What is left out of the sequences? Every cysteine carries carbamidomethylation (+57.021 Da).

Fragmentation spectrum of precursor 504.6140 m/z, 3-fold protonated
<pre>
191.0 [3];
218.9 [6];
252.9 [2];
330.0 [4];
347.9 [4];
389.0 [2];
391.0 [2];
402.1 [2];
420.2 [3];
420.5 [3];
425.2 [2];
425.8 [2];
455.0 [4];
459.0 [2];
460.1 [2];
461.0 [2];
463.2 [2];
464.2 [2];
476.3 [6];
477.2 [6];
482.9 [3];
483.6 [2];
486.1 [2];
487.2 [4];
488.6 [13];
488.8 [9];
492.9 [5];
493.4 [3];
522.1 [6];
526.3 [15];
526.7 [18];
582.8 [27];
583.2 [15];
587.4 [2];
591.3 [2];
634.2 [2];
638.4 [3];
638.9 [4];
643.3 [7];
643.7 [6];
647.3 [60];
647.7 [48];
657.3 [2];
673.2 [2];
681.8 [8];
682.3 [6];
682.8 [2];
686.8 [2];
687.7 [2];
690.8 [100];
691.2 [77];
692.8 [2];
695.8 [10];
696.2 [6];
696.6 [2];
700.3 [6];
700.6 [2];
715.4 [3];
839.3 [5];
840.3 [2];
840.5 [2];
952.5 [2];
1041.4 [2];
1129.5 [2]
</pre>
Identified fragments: {"y12(2+)": 690.8, "y11(2+)": 647.3, "y10(2+)": 582.8, "y9(2+)": 526.7, "y12-H2O(2+)": 681.8, "b2": 218.9, "y7": 839.3, "b3": 347.9, "b3-H2O": 330.0, "a2": 191.0, "y7(2+)": 420.2, "y2": 252.9, "y4": 463.2, "y8": 952.5, "b6": 673.2, "y5": 591.3, "y7 isotope": 840.3}
ID: MSEIVITFKPIPH (secure)
Theoretical neutral mass: 1510.8218 Da
Precursor error: -1.1 ppm
Peptide ends: one end was not made by the enzyme
Order not shown by the fragments: T7-F8, P10-I11, P12-H13

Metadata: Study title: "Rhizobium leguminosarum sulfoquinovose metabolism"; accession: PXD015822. The sample was obtained from Rhizobium cf. leguminosarum. Sample conditions: material: whole cell lysate; treatment: sulfoquinovose. Enzyme: trypsin. The mass spectrometer used was LTQ Orbitrap Elite, with CID as the fragmentation method. The fragment scans are low resolution (about ±0.5 m/z).